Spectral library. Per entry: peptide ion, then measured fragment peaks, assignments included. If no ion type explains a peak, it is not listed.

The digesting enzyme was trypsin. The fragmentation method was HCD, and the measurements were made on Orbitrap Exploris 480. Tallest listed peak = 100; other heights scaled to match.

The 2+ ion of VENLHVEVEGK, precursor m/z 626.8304
(1153.589,10) "y10"|(1106.552,5) "b10"|(1049.529,15) "b9"|(1032.499,3) "b9-NH3"|(1024.542,32) "y9"|(920.484,22) "b8"|(910.500,19) "y8"|(892.496,7) "y8-H2O"|(821.413,46) "b7"|(804.391,4) "b7-NH3"
(797.415,73) "y7"|(793.419,5) "a7"|(779.408,5) "y7-H2O"|(692.372,31) "b6"|(664.376,7) "a6"|(660.355,50) "y6"|(618.321,7) "precursor-NH3²⁺"|(617.822,7) "precursor-H2O²⁺"|(593.304,46) "b5"|(577.296,30) "y10²⁺"
(576.279,6) "b5-NH3"|(568.290,21) "y10-H2O²⁺"|(565.309,22) "a5"|(561.286,35) "y5"|(543.279,8) "y5-H2O"|(512.774,27) "y9²⁺"|(504.259,4) "y9-NH3²⁺"|(494.236,4) "ENLH internal"|(479.259,3) "LHVE internal"|(465.245,10) "HVEV internal"
(464.258,7) "NLHV internal"|(460.748,4) "b8²⁺"|(456.245,9) "b4"|(455.753,10) "y8²⁺"|(432.244,17) "y4"|(428.249,9) "a4"|(399.211,26) "y7²⁺"|(366.176,8) "HVE internal"|(365.193,11) "NLH internal"|(357.177,2) "ENL internal"
(348.166,5) "HVE-H2O internal"|(343.161,53) "b3"|(333.177,21) "y3"|(325.149,2) "b3-H2O"|(315.166,23) "a3"|(251.151,3) "LH internal"|(244.092,12) "EN internal"|(237.135,10) "HV internal"|(229.118,58) "b2"|(228.134,2) "NL internal"
(226.082,5) "EN-H2O internal"|(209.139,5) "HV-CO internal"|(204.134,100) "y2"|(201.123,46) "a2"|(200.139,16) "NL-CO internal"|(187.108,6) "y2-NH3"|(186.124,20) "y2-H2O"|(147.113,25) "y1"|(130.086,19) "y1-NH3"|(129.102,45) "y1-H2O"
Match confidence: confident, 99%